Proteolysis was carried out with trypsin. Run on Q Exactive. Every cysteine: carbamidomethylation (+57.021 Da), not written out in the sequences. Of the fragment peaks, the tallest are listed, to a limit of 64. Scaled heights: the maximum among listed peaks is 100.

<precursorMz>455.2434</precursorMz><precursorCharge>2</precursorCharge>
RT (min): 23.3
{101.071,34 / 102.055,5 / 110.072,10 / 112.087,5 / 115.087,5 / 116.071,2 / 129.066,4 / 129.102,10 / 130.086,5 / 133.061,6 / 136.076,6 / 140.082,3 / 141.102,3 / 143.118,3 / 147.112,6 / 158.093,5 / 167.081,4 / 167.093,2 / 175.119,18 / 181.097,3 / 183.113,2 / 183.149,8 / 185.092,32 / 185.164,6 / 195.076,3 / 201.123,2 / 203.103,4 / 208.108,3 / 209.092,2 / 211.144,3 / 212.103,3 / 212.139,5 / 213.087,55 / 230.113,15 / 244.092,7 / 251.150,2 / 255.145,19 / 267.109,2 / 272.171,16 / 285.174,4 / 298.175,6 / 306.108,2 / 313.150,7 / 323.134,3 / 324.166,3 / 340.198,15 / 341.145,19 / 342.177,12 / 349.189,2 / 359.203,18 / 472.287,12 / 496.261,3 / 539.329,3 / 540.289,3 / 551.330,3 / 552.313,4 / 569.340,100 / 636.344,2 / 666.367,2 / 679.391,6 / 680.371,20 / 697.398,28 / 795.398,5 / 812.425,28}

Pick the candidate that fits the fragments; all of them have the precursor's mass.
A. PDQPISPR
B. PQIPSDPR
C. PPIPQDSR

A, which is PDQPISPR. b and y ions matched: 10 for A, 3 for B and 2 for C.

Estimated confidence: firm, 99%
Fragment assignments:
- 175.119: y(1)
- 272.171: y(2)
- 359.203: y(3)
- 472.287: y(4)
- 569.340: y(5)
- 285.174: y(5)^2
- 697.398: y(6)
- 812.425: y(7)
- 213.087: b(2)
- 341.145: b(3)
- 158.093: y(1)-NH3
- 255.145: y(2)-NH3
- 342.177: y(3)-NH3
- 551.330: y(5)-H2O
- 552.313: y(5)-NH3
- 679.391: y(6)-H2O
- 680.371: y(6)-NH3
- 340.198: y(6)-H2O^2
- 795.398: y(7)-NH3
- 195.076: b(2)-H2O
- 323.134: b(3)-H2O
- 185.092: a(2)
- 313.150: a(3)
- 183.113: internal IS-H2O
- 183.149: internal PI-CO
- 201.123: internal IS
- 211.144: internal PI
- 244.092: internal DQ
- 298.175: internal PIS
- 101.071: Q immonium
- 112.087: R-NH3 immonium